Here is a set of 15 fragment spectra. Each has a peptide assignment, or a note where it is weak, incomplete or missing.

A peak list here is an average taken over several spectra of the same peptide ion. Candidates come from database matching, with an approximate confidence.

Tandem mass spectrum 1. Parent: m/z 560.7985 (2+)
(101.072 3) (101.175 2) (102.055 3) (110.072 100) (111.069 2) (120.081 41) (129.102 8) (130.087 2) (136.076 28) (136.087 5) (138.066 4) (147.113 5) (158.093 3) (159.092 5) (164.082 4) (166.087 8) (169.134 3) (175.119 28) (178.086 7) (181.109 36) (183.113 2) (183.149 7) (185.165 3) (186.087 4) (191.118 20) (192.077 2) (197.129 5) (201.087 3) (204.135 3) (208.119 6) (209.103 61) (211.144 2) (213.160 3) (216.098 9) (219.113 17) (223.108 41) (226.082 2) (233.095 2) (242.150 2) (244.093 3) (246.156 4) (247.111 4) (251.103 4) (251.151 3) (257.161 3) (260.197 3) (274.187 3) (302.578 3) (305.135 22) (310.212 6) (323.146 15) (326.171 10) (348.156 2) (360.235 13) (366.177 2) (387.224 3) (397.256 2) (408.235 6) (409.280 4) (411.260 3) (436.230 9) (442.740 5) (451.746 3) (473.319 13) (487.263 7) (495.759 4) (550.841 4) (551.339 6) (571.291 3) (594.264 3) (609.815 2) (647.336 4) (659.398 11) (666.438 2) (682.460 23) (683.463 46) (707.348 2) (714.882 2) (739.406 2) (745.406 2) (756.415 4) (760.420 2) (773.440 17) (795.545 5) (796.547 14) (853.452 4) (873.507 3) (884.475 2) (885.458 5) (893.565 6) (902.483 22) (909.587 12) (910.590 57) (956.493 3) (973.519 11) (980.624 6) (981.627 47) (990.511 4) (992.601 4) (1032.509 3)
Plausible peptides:
- FAENWLGKR - 99%
Elemental formula: C52H77N15O13
Calculated mass: 1119.5825 Da
Backbone bonds with an ion: 7 of 8
Assignments:
102.055,imm E
120.081,imm F
158.093,y1-NH3
159.092,imm W
175.119,y1
191.118,a2
219.113,b2
348.156,b3
360.235,y3
387.224,y6²⁺
442.740,y7-H2O²⁺
451.746,y7²⁺
473.319,y4
487.263,y8²⁺
659.398,y5
756.415,y6-NH3
773.440,y6
884.475,y7-H2O
885.458,y7-NH3
902.483,y7
956.493,y8-NH3
973.519,y8

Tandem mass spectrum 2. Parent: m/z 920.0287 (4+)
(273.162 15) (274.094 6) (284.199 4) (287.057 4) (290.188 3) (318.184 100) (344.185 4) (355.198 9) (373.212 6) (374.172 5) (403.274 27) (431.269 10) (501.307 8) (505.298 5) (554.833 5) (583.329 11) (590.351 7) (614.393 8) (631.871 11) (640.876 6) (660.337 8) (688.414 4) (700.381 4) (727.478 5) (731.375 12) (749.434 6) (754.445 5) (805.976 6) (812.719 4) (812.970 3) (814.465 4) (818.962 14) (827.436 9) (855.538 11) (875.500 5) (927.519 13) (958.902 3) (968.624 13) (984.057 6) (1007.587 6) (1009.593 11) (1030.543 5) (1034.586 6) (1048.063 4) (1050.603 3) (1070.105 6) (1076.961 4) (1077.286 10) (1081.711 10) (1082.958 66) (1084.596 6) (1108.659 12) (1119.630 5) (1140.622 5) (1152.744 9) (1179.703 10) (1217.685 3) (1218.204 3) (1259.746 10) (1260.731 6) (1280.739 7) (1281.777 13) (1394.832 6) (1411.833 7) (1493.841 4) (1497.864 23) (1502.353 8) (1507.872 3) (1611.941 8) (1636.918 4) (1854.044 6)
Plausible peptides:
- FGLIPEFIGRLPVVATLNELSEEALIQILKEPK - 99%
Elemental formula: C172H282N40O48
Calculated mass: 3676.0855 Da
Backbone bonds with an ion: 21 of 32
Assignments:
284.199,int GLI
290.188,a3
318.184,b3
355.198,y3-H2O
373.212,y3
374.172,int PEF
403.274,a4
431.269,b4
501.307,y4
614.393,y5
700.381,int PEFIGR
727.478,y6
749.434,y13²⁺
805.976,y14²⁺
855.538,y7
927.519,y16²⁺
968.624,y8
984.057,y17²⁺
1007.587,y27³⁺
1034.586,y18²⁺
1050.603,y28³⁺
1070.105,y19²⁺
1081.711,y9
1082.958,y29³⁺
1119.630,y20²⁺
1152.744,y10
1217.685,y22²⁺
1218.204,y22²⁺+i
1281.777,y11
1497.864,y13
1502.353,y27-NH3²⁺
1854.044,y16

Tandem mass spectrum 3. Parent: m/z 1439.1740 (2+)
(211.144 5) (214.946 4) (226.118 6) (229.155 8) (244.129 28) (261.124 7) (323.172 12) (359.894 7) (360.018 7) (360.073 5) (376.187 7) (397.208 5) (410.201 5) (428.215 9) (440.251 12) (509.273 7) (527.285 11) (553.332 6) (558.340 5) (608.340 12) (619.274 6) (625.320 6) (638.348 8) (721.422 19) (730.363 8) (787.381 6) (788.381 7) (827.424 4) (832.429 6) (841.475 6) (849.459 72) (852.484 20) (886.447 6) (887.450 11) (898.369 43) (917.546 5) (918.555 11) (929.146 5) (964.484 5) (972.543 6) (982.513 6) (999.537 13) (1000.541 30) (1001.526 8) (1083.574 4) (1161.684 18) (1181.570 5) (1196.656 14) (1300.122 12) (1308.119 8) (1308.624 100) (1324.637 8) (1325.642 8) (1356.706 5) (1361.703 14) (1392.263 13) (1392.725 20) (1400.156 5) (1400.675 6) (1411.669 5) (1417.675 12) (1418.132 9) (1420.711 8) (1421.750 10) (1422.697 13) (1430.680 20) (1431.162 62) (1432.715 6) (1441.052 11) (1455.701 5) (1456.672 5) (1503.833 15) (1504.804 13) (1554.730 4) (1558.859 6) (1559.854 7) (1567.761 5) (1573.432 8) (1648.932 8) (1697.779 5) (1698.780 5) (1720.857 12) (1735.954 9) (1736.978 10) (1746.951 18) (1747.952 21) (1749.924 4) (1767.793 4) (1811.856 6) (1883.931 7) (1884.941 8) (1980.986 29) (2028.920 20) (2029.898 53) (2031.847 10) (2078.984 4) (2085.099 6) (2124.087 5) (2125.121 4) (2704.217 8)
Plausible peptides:
- FDNSRYNGILNQMGMTADQYAQALR - 90%
Elemental formula: C122H189N37O40S2
Calculated mass: 2876.3334 Da
Backbone bonds with an ion: 9 of 24
Assignments:
558.340,y5
721.422,y6
832.429,y7-NH3
849.459,y7
964.484,y8
982.513,y18-NH3²⁺
1308.119,y23²⁺
1324.637,y12
1325.642,y12+i
1422.697,b12
1430.680,prec-NH3²⁺
1431.162,prec-NH3²⁺+i
1455.701,y13
1697.779,y15
1698.780,y15+i
1980.986,y18
2028.920,b18

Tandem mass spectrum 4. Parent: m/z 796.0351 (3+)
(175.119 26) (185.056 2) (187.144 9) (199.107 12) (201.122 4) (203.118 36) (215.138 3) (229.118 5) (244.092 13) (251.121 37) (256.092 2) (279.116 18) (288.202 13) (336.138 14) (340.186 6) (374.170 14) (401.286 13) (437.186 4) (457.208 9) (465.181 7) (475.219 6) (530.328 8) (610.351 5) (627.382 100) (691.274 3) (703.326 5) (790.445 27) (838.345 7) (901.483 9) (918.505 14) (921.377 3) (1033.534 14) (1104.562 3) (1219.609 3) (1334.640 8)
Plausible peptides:
- FMGEPEFTIDN(deam)ADQYPEILR - 99%
Elemental formula: C107H156N24O36S
Calculated mass: 2385.0835 Da
Backbone bonds with an ion: 15 of 19
Assignments:
175.119,y1
187.144,int TI-CO
201.122,int ID-CO
215.138,int TI
229.118,int ID
244.092,int DQ
251.121,a2
279.116,b2
288.202,y2
336.138,b3
340.186,int PEI
374.170,int PEF
401.286,y3
437.186,a4
465.181,b4
475.219,int PEFT
530.328,y4
610.351,y5-NH3
627.382,y5
691.274,b6
703.326,y18³⁺
790.445,y6
838.345,b7
901.483,y7-NH3
918.505,y7
921.377,b8-H2O
1033.534,y8
1104.562,y9
1219.609,y10

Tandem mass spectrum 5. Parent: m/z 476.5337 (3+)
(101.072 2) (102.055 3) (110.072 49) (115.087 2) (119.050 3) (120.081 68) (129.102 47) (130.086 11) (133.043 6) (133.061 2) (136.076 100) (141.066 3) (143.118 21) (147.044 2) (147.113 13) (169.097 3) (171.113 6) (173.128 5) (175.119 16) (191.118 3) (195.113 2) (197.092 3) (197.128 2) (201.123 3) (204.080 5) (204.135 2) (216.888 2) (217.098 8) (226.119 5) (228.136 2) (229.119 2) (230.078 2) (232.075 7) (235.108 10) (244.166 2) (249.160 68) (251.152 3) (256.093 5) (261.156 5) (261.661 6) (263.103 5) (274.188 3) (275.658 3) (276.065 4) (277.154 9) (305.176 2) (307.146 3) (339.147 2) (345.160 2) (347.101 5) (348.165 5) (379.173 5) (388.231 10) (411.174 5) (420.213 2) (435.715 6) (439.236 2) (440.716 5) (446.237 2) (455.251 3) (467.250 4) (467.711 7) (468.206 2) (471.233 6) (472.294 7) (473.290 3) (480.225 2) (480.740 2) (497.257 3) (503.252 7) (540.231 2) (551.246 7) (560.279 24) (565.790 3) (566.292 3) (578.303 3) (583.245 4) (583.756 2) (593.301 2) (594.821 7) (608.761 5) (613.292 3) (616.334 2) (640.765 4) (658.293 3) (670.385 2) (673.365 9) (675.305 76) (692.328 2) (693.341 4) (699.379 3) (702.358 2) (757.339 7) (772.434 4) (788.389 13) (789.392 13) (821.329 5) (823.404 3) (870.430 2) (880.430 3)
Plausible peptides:
- FDC(cam)ALGSHAM(ox)M(ox)R - 99%
Elemental formula: C57H90N18O19S3
Calculated mass: 1426.5792 Da
Backbone bonds with an ion: 7 of 11
Assignments:
110.072,imm H
120.081,imm F
133.043,imm C(cam)
175.119,y1
235.108,a2
263.103,b2
307.146,y5-CH4SO²⁺
339.147,y5²⁺
345.160,int C(cam)AL
347.101,int DC(cam)A
379.173,y7-CH4SO²⁺
411.174,y7²⁺
435.715,y8-CH4SO²⁺
467.711,y8²⁺
468.206,y8²⁺+i
540.231,y4
551.246,y10-CH4SO²⁺
583.245,y10²⁺
583.756,y10²⁺+i
608.761,y11-CH4SO²⁺
613.292,y5-CH4SO
640.765,y11²⁺
757.339,y7-CH4SO
821.329,y7
870.430,y8-CH4SO

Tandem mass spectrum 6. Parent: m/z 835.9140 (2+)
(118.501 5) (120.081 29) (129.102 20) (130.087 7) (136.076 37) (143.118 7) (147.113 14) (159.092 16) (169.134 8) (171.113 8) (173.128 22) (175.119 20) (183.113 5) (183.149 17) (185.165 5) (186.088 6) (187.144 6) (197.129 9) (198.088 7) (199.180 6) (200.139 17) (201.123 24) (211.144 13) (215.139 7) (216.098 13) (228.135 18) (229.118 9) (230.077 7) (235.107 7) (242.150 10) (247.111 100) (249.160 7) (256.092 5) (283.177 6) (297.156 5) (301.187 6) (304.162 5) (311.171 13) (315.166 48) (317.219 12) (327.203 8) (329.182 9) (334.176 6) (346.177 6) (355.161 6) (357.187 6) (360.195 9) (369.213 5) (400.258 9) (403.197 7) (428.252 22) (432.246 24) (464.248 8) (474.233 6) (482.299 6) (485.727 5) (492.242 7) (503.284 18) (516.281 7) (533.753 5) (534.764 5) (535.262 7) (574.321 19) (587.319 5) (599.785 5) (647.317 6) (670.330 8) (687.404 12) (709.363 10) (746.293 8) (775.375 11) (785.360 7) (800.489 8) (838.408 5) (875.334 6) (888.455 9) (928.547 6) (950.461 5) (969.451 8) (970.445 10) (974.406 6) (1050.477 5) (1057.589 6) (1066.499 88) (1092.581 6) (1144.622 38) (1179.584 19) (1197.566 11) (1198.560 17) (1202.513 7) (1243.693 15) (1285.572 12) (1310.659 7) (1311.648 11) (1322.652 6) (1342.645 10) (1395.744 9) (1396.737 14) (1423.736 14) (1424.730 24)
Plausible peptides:
- GASLYLPMEGLNSYR - 99%
Elemental formula: C74H115N19O23S
Calculated mass: 1669.8134 Da
Backbone bonds with an ion: 8 of 14
Assignments:
136.076,imm Y
175.119,y1
198.088,b3-H2O
216.098,b3
297.156,int LNS-H2O
301.187,a4
311.171,b4-H2O
315.166,int LNS
329.182,b4
464.248,a5
474.233,b5-H2O
492.242,b5
533.753,y9²⁺
587.319,b6-H2O
709.363,y6
838.408,y7
969.451,y8
970.445,y8+i
1066.499,y9
1179.584,y10
1342.645,y11

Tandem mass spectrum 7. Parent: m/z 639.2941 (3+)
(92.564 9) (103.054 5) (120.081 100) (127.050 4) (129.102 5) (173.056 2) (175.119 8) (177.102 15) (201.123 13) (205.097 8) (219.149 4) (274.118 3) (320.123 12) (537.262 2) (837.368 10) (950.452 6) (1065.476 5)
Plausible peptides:
- GDFVGFDIDLGNEMCKR - 90%
Elemental formula: C82H126N22O27S2
Calculated mass: 1914.8604 Da
Backbone bonds with an ion: 7 of 16
Assignments:
120.081,imm F
173.056,b2
175.119,y1
177.102,int GF-CO
205.097,int GF
320.123,b3
537.262,y4
837.368,y7
950.452,y8
1065.476,y9

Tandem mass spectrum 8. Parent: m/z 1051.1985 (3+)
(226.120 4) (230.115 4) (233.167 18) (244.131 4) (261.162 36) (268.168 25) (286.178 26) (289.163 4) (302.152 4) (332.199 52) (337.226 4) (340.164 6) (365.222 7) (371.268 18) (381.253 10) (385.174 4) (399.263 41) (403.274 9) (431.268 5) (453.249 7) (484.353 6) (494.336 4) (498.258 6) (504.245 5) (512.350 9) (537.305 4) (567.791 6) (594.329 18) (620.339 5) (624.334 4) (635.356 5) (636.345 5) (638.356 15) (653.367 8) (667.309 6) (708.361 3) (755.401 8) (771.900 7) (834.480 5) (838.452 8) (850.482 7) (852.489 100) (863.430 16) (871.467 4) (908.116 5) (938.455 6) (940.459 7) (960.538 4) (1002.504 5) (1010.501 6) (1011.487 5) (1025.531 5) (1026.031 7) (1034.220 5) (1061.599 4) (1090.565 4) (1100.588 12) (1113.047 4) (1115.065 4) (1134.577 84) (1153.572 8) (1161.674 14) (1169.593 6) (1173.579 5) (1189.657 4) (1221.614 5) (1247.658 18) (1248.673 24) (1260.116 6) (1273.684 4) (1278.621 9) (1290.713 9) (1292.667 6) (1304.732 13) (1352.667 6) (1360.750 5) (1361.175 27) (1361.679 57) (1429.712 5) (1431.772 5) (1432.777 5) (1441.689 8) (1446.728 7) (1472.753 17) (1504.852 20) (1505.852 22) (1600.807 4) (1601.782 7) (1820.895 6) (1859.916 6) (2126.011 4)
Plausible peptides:
- FLAVPSEALVYTMKGDQKYFPVYANDGK - 55%
- FLAVPAEALVYTM(ox)KGDQKYFPVYANDGK - 35%
Assignments for the leading candidate:
233.167,a2
261.162,b2
332.199,b3
403.274,a4
431.268,b4
504.245,y5
667.309,y6
863.430,y8
1010.501,y9
1011.487,y9+i
1260.116,y22-H2O²⁺
1273.684,b12-H2O
1352.667,y24-NH3²⁺
1361.175,y24²⁺
1361.679,y24²⁺+i
1429.712,y12
1601.782,y14

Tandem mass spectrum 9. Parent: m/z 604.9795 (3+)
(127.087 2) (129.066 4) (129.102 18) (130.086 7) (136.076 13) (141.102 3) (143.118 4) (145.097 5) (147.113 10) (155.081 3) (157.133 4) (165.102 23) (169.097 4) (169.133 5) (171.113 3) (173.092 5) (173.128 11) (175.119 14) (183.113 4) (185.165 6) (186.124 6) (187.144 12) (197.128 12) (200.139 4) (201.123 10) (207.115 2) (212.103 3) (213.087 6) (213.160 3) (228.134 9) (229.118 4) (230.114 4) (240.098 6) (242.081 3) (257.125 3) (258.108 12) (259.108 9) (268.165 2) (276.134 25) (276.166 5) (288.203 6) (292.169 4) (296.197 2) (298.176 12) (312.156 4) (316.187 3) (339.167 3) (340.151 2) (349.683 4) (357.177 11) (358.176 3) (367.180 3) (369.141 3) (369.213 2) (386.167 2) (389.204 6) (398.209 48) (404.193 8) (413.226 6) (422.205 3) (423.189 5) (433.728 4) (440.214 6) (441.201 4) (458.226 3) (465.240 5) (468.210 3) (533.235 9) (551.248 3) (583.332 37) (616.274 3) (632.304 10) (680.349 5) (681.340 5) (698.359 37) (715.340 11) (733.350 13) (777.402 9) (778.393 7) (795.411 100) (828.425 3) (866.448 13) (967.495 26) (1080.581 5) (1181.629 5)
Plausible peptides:
- FQQEVTITAPN(deam)GLHTR - 99%
Elemental formula: C79H125N23O26
Calculated mass: 1811.9166 Da
Backbone bonds with an ion: 13 of 15
Assignments:
141.102,int AP-CO
143.118,int GL-CO
145.097,int TA-CO
155.081,int TA-H2O
169.097,int AP
171.113,int GL
173.092,int TA
173.128,int VT-CO
175.119,y1
183.113,int VT-H2O
201.123,int VT
207.115,y3²⁺
213.087,int PN(deam)
229.118,int EV
230.114,int QE-CO
240.098,int QE-H2O
257.125,int QQ
258.108,int QE
259.108,b2-NH3
276.134,b2
276.166,y2
292.169,y5²⁺
298.176,int TIT-H2O
316.187,int TIT
339.167,int QEV-H2O
349.683,y6²⁺
357.177,int QEV
358.176,int QEV+i
386.167,int QQE
389.204,y7-H2O²⁺
398.209,y7²⁺
404.193,b3
413.226,y3
433.728,y8²⁺
458.226,int QEVT
533.235,b4
583.332,y5
632.304,b5
680.349,y6-H2O
698.359,y6
715.340,b6-H2O
733.350,b6
777.402,y7-H2O
778.393,y7-H2O+i
795.411,y7
828.425,b7-H2O
866.448,y8
967.495,y9
1080.581,y10
1181.629,y11

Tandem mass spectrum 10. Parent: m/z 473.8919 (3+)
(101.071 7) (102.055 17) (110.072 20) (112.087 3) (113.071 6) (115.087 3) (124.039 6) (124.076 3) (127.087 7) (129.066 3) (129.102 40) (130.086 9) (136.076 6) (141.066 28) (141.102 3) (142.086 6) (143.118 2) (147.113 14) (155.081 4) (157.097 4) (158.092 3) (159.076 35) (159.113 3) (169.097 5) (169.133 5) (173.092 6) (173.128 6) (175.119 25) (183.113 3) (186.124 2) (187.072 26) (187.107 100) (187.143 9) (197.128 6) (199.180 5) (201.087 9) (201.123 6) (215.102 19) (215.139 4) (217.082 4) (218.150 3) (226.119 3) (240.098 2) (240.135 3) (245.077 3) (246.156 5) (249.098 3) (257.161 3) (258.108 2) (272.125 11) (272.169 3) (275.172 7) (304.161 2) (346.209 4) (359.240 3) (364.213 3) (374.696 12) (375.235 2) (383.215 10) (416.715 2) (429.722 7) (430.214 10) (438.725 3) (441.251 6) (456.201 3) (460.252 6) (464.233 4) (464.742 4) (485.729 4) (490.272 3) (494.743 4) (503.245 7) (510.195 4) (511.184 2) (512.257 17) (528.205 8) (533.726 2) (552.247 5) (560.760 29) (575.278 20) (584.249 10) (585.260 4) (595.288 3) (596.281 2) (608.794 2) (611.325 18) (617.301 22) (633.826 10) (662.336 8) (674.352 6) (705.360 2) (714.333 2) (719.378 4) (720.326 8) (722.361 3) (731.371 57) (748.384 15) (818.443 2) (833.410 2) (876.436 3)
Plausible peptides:
- GELDEQHVEHAR - 99%
Elemental formula: C58H90N20O22
Calculated mass: 1418.6539 Da
Backbone bonds with an ion: 10 of 11
Assignments:
101.071,imm Q
102.055,imm E
110.072,imm H
112.087,imm R-NH3
158.092,y1-NH3
159.076,a2
175.119,y1
187.072,b2
246.156,y2
374.696,y6²⁺
383.215,y3
429.722,y7-H2O²⁺
430.214,y7-NH3²⁺
438.725,y7²⁺
503.245,y8²⁺
510.195,int DEQH
512.257,y4
552.247,y9-NH3²⁺
560.760,y9²⁺
608.794,y10-NH3²⁺
611.325,y5
617.301,y10²⁺
748.384,y6
876.436,y7

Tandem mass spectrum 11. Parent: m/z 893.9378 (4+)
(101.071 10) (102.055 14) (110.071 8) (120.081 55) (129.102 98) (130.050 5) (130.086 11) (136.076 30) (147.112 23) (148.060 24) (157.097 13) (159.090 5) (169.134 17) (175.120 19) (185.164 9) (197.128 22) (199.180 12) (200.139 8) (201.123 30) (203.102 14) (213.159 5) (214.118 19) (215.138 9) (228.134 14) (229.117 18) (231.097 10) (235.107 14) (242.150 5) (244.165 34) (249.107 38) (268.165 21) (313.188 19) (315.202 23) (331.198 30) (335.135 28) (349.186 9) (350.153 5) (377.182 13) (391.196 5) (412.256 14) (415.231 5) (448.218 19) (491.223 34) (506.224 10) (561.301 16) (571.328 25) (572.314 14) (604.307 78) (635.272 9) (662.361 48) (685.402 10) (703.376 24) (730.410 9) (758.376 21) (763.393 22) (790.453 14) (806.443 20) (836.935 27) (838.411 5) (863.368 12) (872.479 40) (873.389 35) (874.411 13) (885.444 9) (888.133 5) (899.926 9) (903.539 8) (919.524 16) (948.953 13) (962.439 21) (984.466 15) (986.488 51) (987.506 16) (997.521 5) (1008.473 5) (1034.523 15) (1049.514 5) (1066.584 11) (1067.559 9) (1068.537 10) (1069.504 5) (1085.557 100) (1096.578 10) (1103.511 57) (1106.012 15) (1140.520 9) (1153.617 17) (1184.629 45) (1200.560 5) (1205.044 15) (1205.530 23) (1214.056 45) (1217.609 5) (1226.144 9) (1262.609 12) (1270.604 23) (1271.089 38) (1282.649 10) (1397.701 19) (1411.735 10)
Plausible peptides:
- GGTAHFEYVAGGASNGLAHVAQDSEIPVAFGVLTTE - 90%
Elemental formula: C158H238N42O53
Calculated mass: 3571.7219 Da
Backbone bonds with an ion: 10 of 35
Assignments:
101.071,imm Q
102.055,imm E
110.071,imm H
120.081,imm F
130.050,y1-H2O
136.076,imm Y
148.060,y1
231.097,y2-H2O
249.107,y2
350.153,y3
863.368,b8
948.953,b20²⁺
962.439,b9
984.466,b21²⁺
1068.537,y21-H2O²⁺
1106.012,b23²⁺
1140.520,b24-H2O²⁺
1200.560,b13-H2O
1205.044,b25-H2O²⁺
1205.530,b25-NH3²⁺
1214.056,b25²⁺
1270.604,b26²⁺
1271.089,b26²⁺+i

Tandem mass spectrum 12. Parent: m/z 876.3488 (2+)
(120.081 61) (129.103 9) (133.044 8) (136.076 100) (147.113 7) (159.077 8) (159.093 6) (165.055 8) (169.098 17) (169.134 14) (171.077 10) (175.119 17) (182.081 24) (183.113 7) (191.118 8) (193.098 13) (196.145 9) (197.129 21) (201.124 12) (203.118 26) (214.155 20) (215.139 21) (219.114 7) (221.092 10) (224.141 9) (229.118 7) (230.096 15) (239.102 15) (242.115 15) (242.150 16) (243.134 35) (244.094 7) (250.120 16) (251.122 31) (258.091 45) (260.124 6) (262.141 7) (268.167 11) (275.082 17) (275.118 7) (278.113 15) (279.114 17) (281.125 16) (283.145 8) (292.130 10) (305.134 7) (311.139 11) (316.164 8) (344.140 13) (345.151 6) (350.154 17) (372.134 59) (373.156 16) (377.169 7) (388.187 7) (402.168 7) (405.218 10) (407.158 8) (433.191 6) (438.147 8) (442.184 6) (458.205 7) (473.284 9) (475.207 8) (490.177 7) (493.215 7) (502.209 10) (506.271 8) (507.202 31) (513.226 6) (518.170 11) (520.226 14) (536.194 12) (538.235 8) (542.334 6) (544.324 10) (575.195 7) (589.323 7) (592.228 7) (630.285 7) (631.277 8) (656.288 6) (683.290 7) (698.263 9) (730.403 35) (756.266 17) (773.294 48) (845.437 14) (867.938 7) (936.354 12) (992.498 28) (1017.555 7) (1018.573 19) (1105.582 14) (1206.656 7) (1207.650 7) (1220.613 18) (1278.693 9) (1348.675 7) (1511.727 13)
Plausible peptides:
- FMSTAMFYPC(cam)NYGY - 99%
Elemental formula: C81H106N16O22S3
Calculated mass: 1750.6830 Da
Backbone bonds with an ion: 7 of 13
Assignments:
120.081,imm F
133.044,imm C(cam)
136.076,imm Y
182.081,y1
221.092,y2-H2O
239.102,y2
242.115,int STA-H2O
251.122,a2
260.124,int STA
279.114,b2
350.154,int AMF
372.134,int PC(cam)N
402.168,y3
438.147,int C(cam)NY
442.184,int MFY
520.226,b5-H2O
538.235,b5
592.228,int PC(cam)NYG
756.266,y6-NH3
773.294,y6
936.354,y7

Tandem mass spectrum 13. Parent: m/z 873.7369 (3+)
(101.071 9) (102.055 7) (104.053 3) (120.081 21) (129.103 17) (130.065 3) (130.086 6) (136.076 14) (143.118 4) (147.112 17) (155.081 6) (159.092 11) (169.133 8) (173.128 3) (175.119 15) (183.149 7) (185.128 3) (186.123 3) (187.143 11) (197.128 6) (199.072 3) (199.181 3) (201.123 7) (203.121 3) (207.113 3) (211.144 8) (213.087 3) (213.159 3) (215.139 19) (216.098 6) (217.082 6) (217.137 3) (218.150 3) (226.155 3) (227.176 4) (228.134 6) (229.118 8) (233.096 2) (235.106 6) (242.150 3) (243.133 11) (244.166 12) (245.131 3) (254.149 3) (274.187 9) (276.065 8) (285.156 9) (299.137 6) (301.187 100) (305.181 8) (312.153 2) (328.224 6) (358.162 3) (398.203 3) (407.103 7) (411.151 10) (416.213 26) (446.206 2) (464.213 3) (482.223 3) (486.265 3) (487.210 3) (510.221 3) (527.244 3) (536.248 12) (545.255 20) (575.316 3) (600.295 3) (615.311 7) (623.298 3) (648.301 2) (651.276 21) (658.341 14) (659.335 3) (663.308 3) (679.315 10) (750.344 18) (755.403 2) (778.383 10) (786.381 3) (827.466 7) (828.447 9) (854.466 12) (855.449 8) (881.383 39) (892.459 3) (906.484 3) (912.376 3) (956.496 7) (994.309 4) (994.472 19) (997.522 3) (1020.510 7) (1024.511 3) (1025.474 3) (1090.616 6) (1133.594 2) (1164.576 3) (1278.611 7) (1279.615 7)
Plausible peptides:
- FSQTMMWIDTVN(deam)GLIMVDC(cam)ASAK - 99%
Elemental formula: C113H179N27O36S4
Calculated mass: 2618.1889 Da
Backbone bonds with an ion: 13 of 22
Assignments:
101.071,imm Q
104.053,imm M
120.081,imm F
129.103,y1-H2O
130.086,y1-NH3
147.112,y1
159.092,imm W
201.123,y2-NH3
207.113,a2
218.150,y2
235.106,b2
305.181,y3
446.206,b4-H2O
464.213,b4
536.248,y5
651.276,y6
750.344,y7
881.383,y8
912.376,b7
994.472,y9
1164.576,y11
1279.615,y12

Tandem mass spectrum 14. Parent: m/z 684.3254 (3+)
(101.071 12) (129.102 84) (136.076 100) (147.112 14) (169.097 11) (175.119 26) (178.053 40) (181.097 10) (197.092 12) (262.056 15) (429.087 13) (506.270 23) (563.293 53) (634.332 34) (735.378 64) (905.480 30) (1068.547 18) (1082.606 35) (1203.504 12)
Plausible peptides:
- GDYNKNQYYGITAGPAYR - 90%
Elemental formula: C92H131N25O29
Calculated mass: 2049.9545 Da
Backbone bonds with an ion: 8 of 17
Assignments:
101.071,imm Q
136.076,imm Y
169.097,int PA
175.119,y1
506.270,y4
563.293,y5
634.332,y6
735.378,y7
905.480,y9
1068.547,y10
1203.504,b10

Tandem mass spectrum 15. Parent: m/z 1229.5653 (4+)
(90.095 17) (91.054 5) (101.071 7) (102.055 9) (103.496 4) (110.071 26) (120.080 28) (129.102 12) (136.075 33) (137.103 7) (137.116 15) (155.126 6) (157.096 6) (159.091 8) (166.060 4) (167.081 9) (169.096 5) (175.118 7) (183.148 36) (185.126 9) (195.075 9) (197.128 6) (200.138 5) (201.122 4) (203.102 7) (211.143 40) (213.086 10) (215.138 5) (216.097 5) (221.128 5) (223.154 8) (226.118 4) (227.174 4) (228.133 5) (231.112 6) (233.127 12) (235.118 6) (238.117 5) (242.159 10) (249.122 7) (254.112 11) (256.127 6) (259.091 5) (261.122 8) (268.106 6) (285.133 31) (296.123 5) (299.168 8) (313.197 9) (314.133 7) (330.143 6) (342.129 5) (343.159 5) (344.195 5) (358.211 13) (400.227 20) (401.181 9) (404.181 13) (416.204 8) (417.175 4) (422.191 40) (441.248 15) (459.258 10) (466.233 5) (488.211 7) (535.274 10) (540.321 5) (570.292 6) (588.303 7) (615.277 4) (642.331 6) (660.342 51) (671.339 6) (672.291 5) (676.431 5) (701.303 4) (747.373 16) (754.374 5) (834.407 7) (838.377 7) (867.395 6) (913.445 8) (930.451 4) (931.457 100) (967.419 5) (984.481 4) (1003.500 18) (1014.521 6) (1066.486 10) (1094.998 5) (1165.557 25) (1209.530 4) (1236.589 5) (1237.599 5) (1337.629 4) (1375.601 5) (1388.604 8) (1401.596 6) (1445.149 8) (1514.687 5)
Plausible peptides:
- FHHISTDEVYGDLHSTDDFFTETTPYAPSSPYSASKASSDHLVR - 90%
Elemental formula: C218H312N56O75
Calculated mass: 4914.2322 Da
Backbone bonds with an ion: 11 of 43
Assignments:
102.055,imm E
110.071,imm H
120.080,imm F
136.075,imm Y
175.118,y1
238.117,int APS-H2O
256.127,int APS
285.133,b2
343.159,int APSS
358.211,int ASKA
404.181,b3-H2O
422.191,b3
535.274,b4
615.277,b10²⁺
701.303,b12²⁺
838.377,b7
930.451,y18²⁺
967.419,b8
1066.486,b9
1401.596,b12
1514.687,b13

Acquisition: Sample species: Escherichia coli. Fragmentation was done with HCD.